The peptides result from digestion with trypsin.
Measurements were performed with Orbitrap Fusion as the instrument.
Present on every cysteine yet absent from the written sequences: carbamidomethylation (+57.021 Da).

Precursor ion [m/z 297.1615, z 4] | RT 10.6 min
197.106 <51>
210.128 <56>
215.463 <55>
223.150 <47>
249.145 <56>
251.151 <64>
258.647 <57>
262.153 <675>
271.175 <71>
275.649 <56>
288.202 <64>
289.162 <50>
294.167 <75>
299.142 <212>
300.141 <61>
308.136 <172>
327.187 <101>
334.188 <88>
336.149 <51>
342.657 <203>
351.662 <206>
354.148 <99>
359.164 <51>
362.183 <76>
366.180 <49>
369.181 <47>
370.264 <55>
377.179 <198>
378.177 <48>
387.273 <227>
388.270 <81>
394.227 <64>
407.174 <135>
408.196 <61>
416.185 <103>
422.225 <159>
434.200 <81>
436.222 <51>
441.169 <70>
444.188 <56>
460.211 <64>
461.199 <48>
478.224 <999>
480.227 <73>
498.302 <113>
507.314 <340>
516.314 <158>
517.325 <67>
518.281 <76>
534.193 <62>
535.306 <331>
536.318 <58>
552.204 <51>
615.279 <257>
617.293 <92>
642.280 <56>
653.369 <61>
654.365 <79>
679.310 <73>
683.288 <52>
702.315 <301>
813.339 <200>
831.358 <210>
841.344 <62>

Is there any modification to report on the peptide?
No, nothing to report.

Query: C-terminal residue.
The residue is arginine (R).

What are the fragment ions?
262.153 → y2
377.179 → y3
478.224 → y4
615.279 → y5
702.315 → y6
351.662 → y6 2+
831.358 → y7
416.185 → y7 2+
359.164 → y3-H2O
460.211 → y4-H2O
461.199 → y4-NH3
299.142 → y5-H2O 2+
342.657 → y6-H2O 2+
813.339 → y7-H2O
407.174 → y7-H2O 2+

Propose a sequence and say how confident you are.
IKIESHTDSR
Estimated probability: 0.99
Other possibilities: n/a
Probable co-eluting peptide: RHQLHEVIR/4 at m/z 297.67, with y2 288.202, b2 294.167, y3 387.273, b3 422.225, y4 516.314, y5 653.369